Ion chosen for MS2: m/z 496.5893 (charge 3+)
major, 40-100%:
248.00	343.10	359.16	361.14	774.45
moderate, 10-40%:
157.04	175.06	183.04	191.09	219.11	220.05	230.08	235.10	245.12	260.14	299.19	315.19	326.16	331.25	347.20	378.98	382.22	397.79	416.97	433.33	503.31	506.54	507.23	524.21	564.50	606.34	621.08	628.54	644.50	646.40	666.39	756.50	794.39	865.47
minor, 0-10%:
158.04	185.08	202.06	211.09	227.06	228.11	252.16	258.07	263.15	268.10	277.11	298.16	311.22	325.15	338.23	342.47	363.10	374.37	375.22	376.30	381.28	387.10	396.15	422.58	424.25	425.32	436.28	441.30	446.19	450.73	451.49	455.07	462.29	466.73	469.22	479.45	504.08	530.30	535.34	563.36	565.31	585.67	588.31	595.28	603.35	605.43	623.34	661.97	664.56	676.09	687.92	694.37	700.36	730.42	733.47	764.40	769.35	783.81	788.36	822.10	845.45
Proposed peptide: C(cam)SLYVAGAGLHPSR, 99%
PTMs: carbamidomethylation on C1; Calculated monoisotopic mass: 1486.7351 Da; Precursor mass error: +7.4 ppm; Bond coverage: 9 of 13; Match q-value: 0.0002; Observed mass: 1486.746 Da
Assignments:
y1	175.06
a2	220.05
b2-H2O	230.08
y2-NH3	245.12
b2	248.00
b3-H2O	343.10
y3	359.16
b3	361.14
b7^2	376.30
y8^2	397.79
y9^2	433.33
b4	524.21
y11^2	564.50
y12^2	621.08
b5	623.34
y6	666.39
b6	694.37
y8	794.39
y9	865.47

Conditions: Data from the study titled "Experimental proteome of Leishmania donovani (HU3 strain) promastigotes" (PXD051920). The sample was obtained from Leishmania donovani. Sample details: strain: HU3; material: promastigote cells; time: mid-logarithmic growth phase; medium: RPMI with 10% fetal bovine serum and hemin. Protease used: trypsin. MS/MS acquired on LTQ Orbitrap Velos. Fragment tolerance: 0.5 m/z.